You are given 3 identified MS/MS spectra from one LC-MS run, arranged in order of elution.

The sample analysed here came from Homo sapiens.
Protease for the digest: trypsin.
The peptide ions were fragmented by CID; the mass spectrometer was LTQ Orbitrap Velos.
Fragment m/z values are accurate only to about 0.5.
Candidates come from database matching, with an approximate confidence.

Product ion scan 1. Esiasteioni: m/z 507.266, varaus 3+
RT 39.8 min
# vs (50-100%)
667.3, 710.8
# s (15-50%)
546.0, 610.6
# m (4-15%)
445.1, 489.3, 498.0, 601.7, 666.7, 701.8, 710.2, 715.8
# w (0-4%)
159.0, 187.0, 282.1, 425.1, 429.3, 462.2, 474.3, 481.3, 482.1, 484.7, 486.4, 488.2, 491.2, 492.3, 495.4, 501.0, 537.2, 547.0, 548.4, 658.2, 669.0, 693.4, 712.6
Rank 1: VSLEEIYHGSTKR selected as M+1 (0.99)
Ions assigned: y7 2+ (425.1), y8 2+ (481.3), y9 2+ (546.0), y10 2+ (610.6), y11 2+ (667.3), y11 3+ (445.1), y12 2+ (710.8), b2 (187.0), b3-H2O (282.1), precursor-H2O 3+ (501.0)

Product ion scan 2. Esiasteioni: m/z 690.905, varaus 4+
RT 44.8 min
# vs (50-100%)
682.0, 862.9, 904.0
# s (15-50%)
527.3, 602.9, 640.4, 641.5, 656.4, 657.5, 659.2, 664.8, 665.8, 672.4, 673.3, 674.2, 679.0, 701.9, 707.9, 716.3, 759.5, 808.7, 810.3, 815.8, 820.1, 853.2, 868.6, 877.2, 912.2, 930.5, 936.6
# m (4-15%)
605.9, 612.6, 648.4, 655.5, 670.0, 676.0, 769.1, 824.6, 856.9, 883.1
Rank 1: RGQNALPAQPAGLRPPKPPRPASLLR selected as M+2 (0.90)
Ions assigned: y6 (656.4), y17 2+ (912.2), b5 (527.3), b6 (640.4), b9 (936.6), b17 2+ (877.2), b6 iso1 (641.5), y6 iso1 (657.5)

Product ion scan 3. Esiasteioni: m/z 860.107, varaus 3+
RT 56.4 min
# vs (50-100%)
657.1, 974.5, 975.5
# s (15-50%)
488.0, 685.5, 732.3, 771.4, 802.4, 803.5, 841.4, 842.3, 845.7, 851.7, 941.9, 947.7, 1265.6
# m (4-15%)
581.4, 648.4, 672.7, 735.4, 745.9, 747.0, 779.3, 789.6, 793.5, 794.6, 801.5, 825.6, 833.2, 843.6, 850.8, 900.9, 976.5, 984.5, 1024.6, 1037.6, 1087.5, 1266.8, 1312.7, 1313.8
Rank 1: KAGSVELPAPSPMPQLPPDTLEM(+15.99)R selected as M+1 (0.90)
Ions assigned: y8 (974.5), y8 2+ (488.0), y9 (1087.5), y11 (1312.7), y11 2+ (657.1), b7 (685.5), b11 (1037.6), b13 (1265.6), b15 2+ (745.9), b16 2+ (802.4), b16-H2O 2+ (793.5), b17-H2O 2+ (842.3), y8 iso1 (975.5), b13 iso1 (1266.8), y11 iso1 (1313.8)